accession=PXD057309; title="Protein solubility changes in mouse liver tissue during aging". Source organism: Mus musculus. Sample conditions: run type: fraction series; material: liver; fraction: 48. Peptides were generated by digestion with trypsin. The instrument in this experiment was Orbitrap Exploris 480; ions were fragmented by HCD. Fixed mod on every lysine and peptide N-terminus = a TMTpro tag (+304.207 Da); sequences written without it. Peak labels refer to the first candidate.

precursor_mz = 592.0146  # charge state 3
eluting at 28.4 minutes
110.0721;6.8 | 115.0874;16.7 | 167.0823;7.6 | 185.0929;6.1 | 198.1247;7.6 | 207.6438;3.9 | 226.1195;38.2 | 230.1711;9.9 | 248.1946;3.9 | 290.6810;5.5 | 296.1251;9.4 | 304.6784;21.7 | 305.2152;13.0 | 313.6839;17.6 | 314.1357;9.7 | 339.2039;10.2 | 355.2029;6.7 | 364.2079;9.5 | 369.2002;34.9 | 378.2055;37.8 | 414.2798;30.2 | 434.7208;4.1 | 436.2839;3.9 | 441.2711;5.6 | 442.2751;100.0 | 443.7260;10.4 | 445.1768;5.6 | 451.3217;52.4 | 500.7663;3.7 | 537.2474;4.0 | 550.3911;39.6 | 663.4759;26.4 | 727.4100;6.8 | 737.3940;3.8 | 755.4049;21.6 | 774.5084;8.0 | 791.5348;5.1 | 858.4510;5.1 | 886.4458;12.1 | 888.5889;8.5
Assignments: y1 +K at 451.3217, y2 +V at 550.3911, y3 +L at 663.4759, y4 +Q at 791.5348, y5 +P at 888.5889, b1 +H at 442.2751, b3(2+) +PS at 313.6839, b4 +E at 755.4049, b4(2+) at 378.2055, b5 +M at 886.4458, b5(2+) at 443.7260, y4-NH3 at 774.5084, y5-NH3(2+) at 436.2839, b3-H2O(2+) at 304.6784, b4-H2O at 737.3940, b4-H2O(2+) at 369.2002, b5-H2O(2+) at 434.7208, a1 at 414.2798, a4 at 727.4100, a5 at 858.4510, int PS-H2O at 167.0823, int PS at 185.0929, int PQ-CO at 198.1247, int PQ at 226.1195, int PSE-H2O at 296.1251, int PSE at 314.1357, int PQL at 339.2039, int PSEM at 445.1768, imm(H) at 110.0721, tag ion at 305.2152
Suggested sequence: HPSEMPQLVK (prob. 0.99)
Modified residues: only the fixed ones | Calculated monoisotopic mass: 1773.0104 Da | Mass error: +6.5 ppm | Bond coverage: 8 of 9 | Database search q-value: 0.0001 | Protein's organism: Mus musculus | Precursor neutral mass: 1773.022 Da | Stretches of unproven order: P2-S3